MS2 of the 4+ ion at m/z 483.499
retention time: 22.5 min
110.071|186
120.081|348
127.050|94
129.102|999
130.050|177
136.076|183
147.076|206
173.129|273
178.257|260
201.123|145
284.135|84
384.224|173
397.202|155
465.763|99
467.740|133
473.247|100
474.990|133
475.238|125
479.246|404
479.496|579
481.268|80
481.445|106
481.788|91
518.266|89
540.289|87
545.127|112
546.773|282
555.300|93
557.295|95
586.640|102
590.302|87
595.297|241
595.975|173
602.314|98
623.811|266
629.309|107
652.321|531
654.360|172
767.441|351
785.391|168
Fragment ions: 110.071 -> immonium H | 130.050 -> y1-NH3+ | 136.076 -> immonium Y | 147.076 -> y1+ | 284.135 -> y2+ | 479.246 -> parent-NH3++++ | 479.496 -> parent-NH3++++ iso1 | 540.289 -> y4+ | 555.300 -> b5+ | 629.309 -> y10-H2O++ | 785.391 -> b7+
Peptide candidates:
#1 GNIRNTEKLSYDKQHQ, probability 90%
Mods: none; Chemical formula: C81H131N27O28; Monoisotopic mass: 1929.9657 Da; Share of listed intensity explained: 28%; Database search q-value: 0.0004; Protein match: Calsyntenin-2 (CLSTN2, Q9H4D0); Residues: 213-228; Taxon: Homo sapiens; Precursor neutral mass: 1929.967 Da; Residues the ladder does not order: G1-N5, T6-E7, K8-D12, K13-Q14

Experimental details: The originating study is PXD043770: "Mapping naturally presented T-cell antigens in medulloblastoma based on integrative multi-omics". The analysed material came from Homo sapiens. Experimental condition: material: brain tumor tissue; clinical group: medulloblastoma; extract: HLA class II immunoprecipitation (Tü39 and L243). Enzyme: none (no digestion step). The peptide ions were fragmented by HCD; the mass spectrometer was Orbitrap Fusion Lumos.